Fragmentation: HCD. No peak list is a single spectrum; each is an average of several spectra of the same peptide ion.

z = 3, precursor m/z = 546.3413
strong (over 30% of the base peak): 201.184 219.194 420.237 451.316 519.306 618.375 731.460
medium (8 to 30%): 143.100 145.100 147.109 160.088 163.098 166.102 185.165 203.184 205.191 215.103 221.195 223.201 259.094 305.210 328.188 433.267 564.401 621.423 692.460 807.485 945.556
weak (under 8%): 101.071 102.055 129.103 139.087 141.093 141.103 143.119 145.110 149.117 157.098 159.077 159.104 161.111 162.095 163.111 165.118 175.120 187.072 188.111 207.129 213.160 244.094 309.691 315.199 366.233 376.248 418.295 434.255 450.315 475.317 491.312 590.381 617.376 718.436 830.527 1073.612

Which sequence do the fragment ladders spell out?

The precursor at m/z 546.3413 with charge 3+ has a neutral mass of 1636.002 Da.

y ions in order from the C-terminus, measured from water plus a proton (19.018):
y1 451.316: +432.298 = K(+304.21)
y2 564.401: +113.085 = L/I
y3 621.423: +57.022 = G
y4 692.460: +71.037 = A
y5 807.485: +115.025 = D
Delta mass, final y ion to intact peptide (MH+): 829.52 = a stretch of undetermined residues

b ladder as read from the N-terminus, with a proton (1.007) as the base:
b1 420.237: +419.230 = D with the terminal +304.21
b2 519.306: +99.069 = V
b3 618.375: +99.069 = V
b4 731.460: +113.085 = L/I
b5 830.527: +99.067 = V
b6 945.556: +115.029 = D
b 1073.612: +128.056 = a gap, perhaps Q, or A + G
How far from the last b ion to MH+ minus water? 545.39 = a gap, perhaps K(+304.21) + L/I

Matched to (itraq8)-DVVLVDAGLK(itraq8), 1636.002 Da calc. Caveat: nothing in these steps tells L from I.

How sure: high, 99%
Assigned peaks: y1 451.32, y2 564.40, y3 621.42, y4 692.46, y5 807.49, b1 420.24, b2 519.31, b3 618.38, b4 731.46, b5 830.53, b6 945.56, b8 1073.61, a2 491.31, a3 590.38, int(DA-CO) 159.08, int(VL-CO) 185.17, int(DA) 187.07, int(VL) 213.16, int(VD) 215.10, int(DAG) 244.09, int(LVD) 328.19, intact tag 305.21